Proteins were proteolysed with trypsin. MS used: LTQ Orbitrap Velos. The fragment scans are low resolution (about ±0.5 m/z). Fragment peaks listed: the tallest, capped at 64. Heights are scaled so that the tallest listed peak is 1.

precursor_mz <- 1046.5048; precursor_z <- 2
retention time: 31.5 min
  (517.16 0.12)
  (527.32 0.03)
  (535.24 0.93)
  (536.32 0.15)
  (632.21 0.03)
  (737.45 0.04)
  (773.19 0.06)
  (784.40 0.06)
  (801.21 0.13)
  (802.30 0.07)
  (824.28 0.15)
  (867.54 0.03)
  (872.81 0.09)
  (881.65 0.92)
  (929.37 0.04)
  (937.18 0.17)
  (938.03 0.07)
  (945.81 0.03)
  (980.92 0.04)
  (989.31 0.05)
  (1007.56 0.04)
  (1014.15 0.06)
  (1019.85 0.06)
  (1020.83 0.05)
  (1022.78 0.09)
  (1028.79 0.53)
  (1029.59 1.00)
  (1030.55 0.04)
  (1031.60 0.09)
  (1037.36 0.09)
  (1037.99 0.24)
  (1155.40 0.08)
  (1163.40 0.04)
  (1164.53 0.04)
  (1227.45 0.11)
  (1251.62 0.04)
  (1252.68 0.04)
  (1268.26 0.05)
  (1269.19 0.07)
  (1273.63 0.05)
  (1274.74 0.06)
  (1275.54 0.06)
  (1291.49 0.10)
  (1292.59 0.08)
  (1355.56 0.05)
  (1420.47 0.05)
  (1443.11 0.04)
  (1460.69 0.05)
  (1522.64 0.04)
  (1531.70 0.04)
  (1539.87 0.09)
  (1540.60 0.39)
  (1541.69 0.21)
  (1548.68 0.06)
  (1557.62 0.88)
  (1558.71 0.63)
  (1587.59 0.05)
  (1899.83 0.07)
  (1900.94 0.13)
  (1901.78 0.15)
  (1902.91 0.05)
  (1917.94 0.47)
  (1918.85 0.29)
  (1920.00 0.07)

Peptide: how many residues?
A total of 19 residues.

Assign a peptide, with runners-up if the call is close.
NSEGRQEQLLLSSDSASDR, 99%

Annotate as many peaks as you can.
517.16 [y5-18], 535.24 [y5], 536.32 [y5 13C], 632.21 [y6-18], 773.19 [a7], 784.40 [b7-17], 801.21 [b7], 802.30 [b7 13C], 824.28 [y8], 881.65 [y16^2], 929.37 [b8], 937.18 [y9], 938.03 [y9 13C], 945.81 [y17^2], 989.31 [y18^2], 1037.36 [p-18^2], 1155.40 [b10], 1163.40 [y11], 1251.62 [b11-17], 1273.63 [y12-18], 1291.49 [y12], 1292.59 [y12 13C], 1355.56 [b12], 1420.47 [y13], 1531.70 [y14-17], 1540.60 [b14-17], 1541.69 [b14-17 13C], 1548.68 [y14], 1557.62 [b14], 1558.71 [b14 13C], 1899.83 [b18-18], 1917.94 [b18], 1918.85 [b18 13C]

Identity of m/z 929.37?
Peak m/z 929.37 -> b8: the first 8 residues (NSEGRQEQ), charge 1+.

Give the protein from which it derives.
Rho guanine nucleotide exchange factor 16 (ARHGEF16, Q5VV41), residues 590 to 608.

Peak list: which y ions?
y5, y8, y9, y11, y12, y13, y14, y16, y17 and y18.

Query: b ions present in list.
b7, b8, b10, b12, b14 and b18.